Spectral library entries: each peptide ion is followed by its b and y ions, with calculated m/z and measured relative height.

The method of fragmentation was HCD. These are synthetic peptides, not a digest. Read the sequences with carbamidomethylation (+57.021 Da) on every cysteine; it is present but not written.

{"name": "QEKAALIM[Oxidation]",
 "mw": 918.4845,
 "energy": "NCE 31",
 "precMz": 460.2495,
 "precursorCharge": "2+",
 "peak_list": [[166.053, 1000, "y1"], [279.137, 240, "y2"], [641.362, 140, "b6"], [754.446, 50, "b7"], [528.278, 40, "b5"], [662.391, 30, "y6"], [386.203, 20, "b3"]]}

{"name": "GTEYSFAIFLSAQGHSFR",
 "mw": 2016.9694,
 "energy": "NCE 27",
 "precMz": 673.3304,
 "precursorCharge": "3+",
 "peak_list": [[784.404, 1000, "y14^2"], [667.354, 850, "y12^2"], [865.936, 780, "y15^2"], [889.427, 630, "y8"], [740.888, 580, "y13^2"], [575.294, 490, "y10^2"], [1149.580, 440, "y10"], [631.836, 390, "y11^2"], [930.457, 350, "y16^2"], [1002.512, 350, "y9"], [603.300, 210, "y5"], [731.358, 200, "y6"], [159.076, 190, "b2"], [501.759, 190, "y9^2"], [802.395, 190, "y7"], [288.119, 180, "b3"], [175.119, 130, "y1"], [445.217, 130, "y8^2"], [1262.664, 70, "y11"], [409.219, 50, "y3"], [546.278, 40, "y4"]]}

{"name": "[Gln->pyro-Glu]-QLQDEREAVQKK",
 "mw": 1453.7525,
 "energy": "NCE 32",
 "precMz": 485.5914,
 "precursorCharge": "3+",
 "peak_list": [[551.796, 1000, "y9^2"], [615.826, 460, "y10^2"], [494.283, 420, "y8^2"], [225.123, 210, "b2"], [353.182, 170, "b3"], [429.761, 150, "y7^2"], [147.113, 130, "y1"], [275.208, 110, "y2"], [502.335, 90, "y4"], [882.395, 80, "b7"], [403.266, 70, "y3"], [573.372, 50, "y5"], [953.432, 40, "b8"], [287.190, 30, "y5^2"], [753.353, 30, "b6"], [251.671, 20, "y4^2"], [468.209, 20, "b4"], [702.414, 20, "y6"], [377.180, 10, "b6^2"]]}

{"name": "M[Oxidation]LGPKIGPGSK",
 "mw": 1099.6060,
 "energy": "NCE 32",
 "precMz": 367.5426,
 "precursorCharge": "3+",
 "peak_list": [[445.241, 1000, "y5"], [388.219, 560, "y4"], [558.325, 370, "y6"], [291.166, 340, "y3"], [194.613, 300, "y4^2"], [420.751, 280, "y9^2"], [234.145, 240, "y2"], [147.113, 230, "y1"], [392.240, 160, "y8^2"], [686.420, 140, "y7"], [261.127, 120, "b2"], [223.124, 80, "y5^2"], [434.241, 60, "b9^2"], [318.148, 50, "b3"], [477.293, 50, "y10^2"], [343.713, 40, "y7^2"], [783.472, 40, "y8"], [543.296, 20, "b5"], [279.666, 10, "y6^2"], [713.401, 10, "b7"]]}